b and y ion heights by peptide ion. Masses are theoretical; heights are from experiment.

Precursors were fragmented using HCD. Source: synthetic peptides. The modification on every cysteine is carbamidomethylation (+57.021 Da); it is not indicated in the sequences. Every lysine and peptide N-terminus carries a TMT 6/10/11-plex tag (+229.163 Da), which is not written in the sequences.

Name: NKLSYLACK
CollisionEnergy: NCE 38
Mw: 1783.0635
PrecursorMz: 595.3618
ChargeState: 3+
m_z: [344.213, 351.239, 376.276, 407.781, 451.297, 532.829, 536.306, 589.371, 607.344, 624.889, 701.471, 704.905, 720.428, 720.936, 883.491, 901.587, 970.523, 1064.651, 1083.607]
abundance: [15, 35, 51, 41, 100, 86, 59, 82, 92, 35, 7, 11, 38, 10, 20, 8, 25, 7, 7]
ion: ["b1+", "b2++", "y1+", "b3++", "b4++", "b5++", "y2+", "b6++", "y3+", "b7++", "b2+", "b8++", "y4+", "y8++", "y5+", "b4+", "y6+", "b5+", "y7+"]

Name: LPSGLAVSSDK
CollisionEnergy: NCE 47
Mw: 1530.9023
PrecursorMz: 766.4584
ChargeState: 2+
m_z: [343.254, 376.276, 440.307, 491.303, 527.339, 578.335, 584.361, 665.367, 697.445, 764.435, 768.482, 835.472, 867.550, 1005.578, 1092.610, 1189.663]
abundance: [100, 94, 4, 10, 6, 13, 15, 23, 11, 8, 7, 7, 1, 1, 2, 2]
ion: ["b1+", "y1+", "b2+", "y2+", "b3+", "y3+", "b4+", "y4+", "b5+", "y5+", "b6+", "y6+", "b7+", "y8+", "y9+", "y10+"]

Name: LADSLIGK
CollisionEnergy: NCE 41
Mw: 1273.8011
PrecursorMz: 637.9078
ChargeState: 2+
m_z: [343.254, 376.276, 414.291, 433.297, 529.318, 546.381, 616.350, 659.465, 729.434, 746.497, 842.518, 861.524, 899.540, 932.561]
abundance: [56, 26, 25, 83, 100, 41, 68, 13, 50, 36, 19, 11, 5, 18]
ion: ["b1+", "y1+", "b2+", "y2+", "b3+", "y3+", "b4+", "y4+", "b5+", "y5+", "b6+", "y6+", "b7+", "y7+"]

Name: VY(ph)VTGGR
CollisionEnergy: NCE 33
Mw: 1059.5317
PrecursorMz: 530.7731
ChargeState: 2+
m_z: [175.119, 232.140, 289.162, 329.239, 390.210, 489.278, 572.268, 671.337, 732.308, 772.384, 829.406, 886.427]
abundance: [100, 18, 31, 32, 9, 8, 24, 24, 21, 22, 18, 36]
ion: ["y1+", "y2+", "y3+", "b1+", "y4+", "y5+", "b2+", "b3+", "y6+", "b4+", "b5+", "b6+"]

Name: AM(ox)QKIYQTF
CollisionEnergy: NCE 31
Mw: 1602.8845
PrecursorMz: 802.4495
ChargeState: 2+
m_z: [166.086, 267.134, 301.207, 395.193, 448.243, 467.283, 523.825, 576.301, 605.357, 669.386, 719.910, 933.559, 1028.598, 1046.643, 1156.656, 1209.707, 1303.692, 1337.765]
abundance: [9, 11, 30, 4, 6, 21, 41, 6, 50, 100, 53, 10, 16, 9, 16, 7, 7, 3]
ion: ["y1+", "y2+", "b1+", "y3+", "b2+", "b4++", "b5++", "b3+", "b6++", "b7++", "b8++", "b4+", "y6+", "b5+", "y7+", "b6+", "y8+", "b7+"]

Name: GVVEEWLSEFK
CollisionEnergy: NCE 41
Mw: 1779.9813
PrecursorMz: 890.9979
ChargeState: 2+
m_z: [287.192, 376.276, 386.260, 485.328, 523.344, 614.371, 652.387, 739.419, 743.414, 852.503, 929.493, 1038.582, 1042.577, 1129.609, 1167.625, 1258.652]
abundance: [75, 75, 91, 54, 50, 78, 21, 52, 100, 26, 53, 19, 27, 9, 16, 7]
ion: ["b1+", "y1+", "b2+", "b3+", "y2+", "b4+", "y3+", "y4+", "b5+", "y5+", "b6+", "y6+", "b7+", "b8+", "y7+", "b9+"]

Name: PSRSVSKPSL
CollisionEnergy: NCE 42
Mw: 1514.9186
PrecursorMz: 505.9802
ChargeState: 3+
m_z: [132.102, 219.134, 285.682, 316.187, 329.198, 414.255, 422.248, 570.356, 595.359, 657.388, 673.445, 760.477, 843.489, 859.545, 946.577]
abundance: [13, 38, 33, 100, 16, 29, 12, 10, 10, 8, 28, 38, 40, 8, 20]
ion: ["y1+", "y2+", "b3++", "y3+", "b4++", "b2+", "b6++", "b3+", "y9++", "b4+", "y4+", "y5+", "b6+", "y6+", "y7+"]

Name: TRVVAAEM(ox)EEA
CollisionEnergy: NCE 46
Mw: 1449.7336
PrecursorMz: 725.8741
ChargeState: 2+
m_z: [331.218, 378.750, 414.269, 478.790, 487.319, 552.308, 586.387, 685.456, 756.493, 827.530, 956.573, 1232.651]
abundance: [7, 21, 30, 100, 17, 5, 5, 15, 33, 36, 76, 5]
ion: ["b1+", "b5++", "b6++", "b7++", "b2+", "b8++", "b3+", "b4+", "b5+", "b6+", "b7+", "b9+"]